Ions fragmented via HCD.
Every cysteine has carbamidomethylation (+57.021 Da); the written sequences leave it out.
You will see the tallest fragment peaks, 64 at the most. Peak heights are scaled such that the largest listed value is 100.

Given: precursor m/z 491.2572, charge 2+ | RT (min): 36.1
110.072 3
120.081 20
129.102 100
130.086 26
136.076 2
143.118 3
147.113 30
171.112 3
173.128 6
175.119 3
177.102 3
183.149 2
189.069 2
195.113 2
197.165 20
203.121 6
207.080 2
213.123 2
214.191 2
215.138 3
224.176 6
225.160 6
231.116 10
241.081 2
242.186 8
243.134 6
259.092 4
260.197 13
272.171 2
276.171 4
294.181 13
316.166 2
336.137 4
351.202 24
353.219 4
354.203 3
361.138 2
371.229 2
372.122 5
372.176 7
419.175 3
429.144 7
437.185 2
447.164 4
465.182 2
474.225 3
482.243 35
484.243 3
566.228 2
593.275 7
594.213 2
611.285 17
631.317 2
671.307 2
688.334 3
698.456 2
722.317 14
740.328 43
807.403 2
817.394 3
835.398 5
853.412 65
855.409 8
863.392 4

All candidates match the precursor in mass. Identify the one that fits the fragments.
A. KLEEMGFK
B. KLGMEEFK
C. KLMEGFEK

A

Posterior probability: 0.99
Labelled peaks: {"y1-H2O": 129.102, "y7": 853.412, "y6": 740.328, "y4": 482.243, "y1": 147.113, "y1-NH3": 130.086, "y3": 351.202, "imm F": 120.081, "y5": 611.285, "y6-H2O": 722.317, "y2": 294.181, "b2": 242.186, "y5-H2O": 593.275, "LEE internal": 372.176, "LE internal": 243.134, "b2-NH3": 225.160, "b2-H2O": 224.176, "b7": 835.398, "b3-H2O": 353.219, "EE internal": 259.092, "MGF internal": 336.137, "y2-H2O": 276.171, "LE-CO internal": 215.138, "b6": 688.334, "b3-NH3": 354.203, "b7-H2O": 817.394, "b3": 371.229, "b6-NH3": 671.307, "a2": 214.191, "EMGF internal": 465.182, "b5": 631.317, "EE-H2O internal": 241.081, "MG internal": 189.069, "a7": 807.403}